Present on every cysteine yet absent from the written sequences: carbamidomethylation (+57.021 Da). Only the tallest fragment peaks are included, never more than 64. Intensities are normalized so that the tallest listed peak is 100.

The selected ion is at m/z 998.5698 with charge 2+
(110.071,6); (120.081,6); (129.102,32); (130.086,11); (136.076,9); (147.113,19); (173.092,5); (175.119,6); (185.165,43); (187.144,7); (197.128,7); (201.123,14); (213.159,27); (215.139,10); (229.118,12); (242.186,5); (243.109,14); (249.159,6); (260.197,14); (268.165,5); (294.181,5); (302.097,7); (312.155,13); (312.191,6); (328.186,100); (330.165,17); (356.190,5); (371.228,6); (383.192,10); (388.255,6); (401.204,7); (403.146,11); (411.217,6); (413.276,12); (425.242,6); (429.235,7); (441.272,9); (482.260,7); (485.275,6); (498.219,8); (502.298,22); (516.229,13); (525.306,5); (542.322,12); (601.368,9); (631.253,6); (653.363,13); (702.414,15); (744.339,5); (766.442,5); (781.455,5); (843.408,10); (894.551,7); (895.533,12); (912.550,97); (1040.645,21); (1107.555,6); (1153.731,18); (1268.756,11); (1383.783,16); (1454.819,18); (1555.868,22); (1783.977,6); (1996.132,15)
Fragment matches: 328.186 [b3], 912.550 [y8], 185.165 [a2], 129.102 [y1-H2O], 213.159 [b2], 1555.868 [y14], 502.298 [y4], 1040.645 [y9], 147.113 [y1], 1454.819 [y13], 1153.731 [y10], 330.165 [int(DLT)], 1383.783 [y12], 702.414 [y6], 1996.132 [precursor], 201.123 [int(TV)], 260.197 [y2], 243.109 [int(NQ)], 312.155 [int(DLT-H2O)], 653.363 [int(PLTVNQ)], 229.118 [int(DL)], 413.276 [a4], 542.322 [b5], 1268.756 [y11], 130.086 [y1-NH3], 403.146 [int(TADD)], 215.139 [int(LT)], 843.408 [b8], 441.272 [b4], 601.368 [y5], 302.097 [int(ADD)], 429.235 [int(VDLT)], 187.144 [int(LT-CO)], 197.128 [int(LT-H2O)], 401.204 [int(DLTA)], 1783.977 [y16], 485.275 [y4-NH3], 371.228 [y3-NH3], 388.255 [y3], 312.191 [int(PLT)], 173.092 [int(TA)], 525.306 [int(PLTVN)], 294.181 [int(PLT-H2O)], 356.190 [int(NQI)], 242.186 [y2-H2O]
Top hit: LVDLTADDLKPLTVNQIK
Certainty: 0.99
Formula: C89H154N22O29 | Share of listed intensity explained: 85% | Bond coverage: 15 of 17 | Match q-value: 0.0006

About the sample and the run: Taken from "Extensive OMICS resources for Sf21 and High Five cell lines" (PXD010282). The study's record names Spodoptera frugiperda and Trichoplusia ni. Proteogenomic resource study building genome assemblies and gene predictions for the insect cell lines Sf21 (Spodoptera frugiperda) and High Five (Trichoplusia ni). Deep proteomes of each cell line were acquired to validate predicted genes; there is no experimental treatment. Sample conditions: strain: Sf21; material: cells; extract: tryptic peptides, high pH reversed-phase prefractionated; method: MaxQuant Andromeda peak list, HCD FTMS. The digesting enzyme was trypsin. Multiply charged fragments may be listed at their singly charged m/z, since the data were charge-deconvoluted.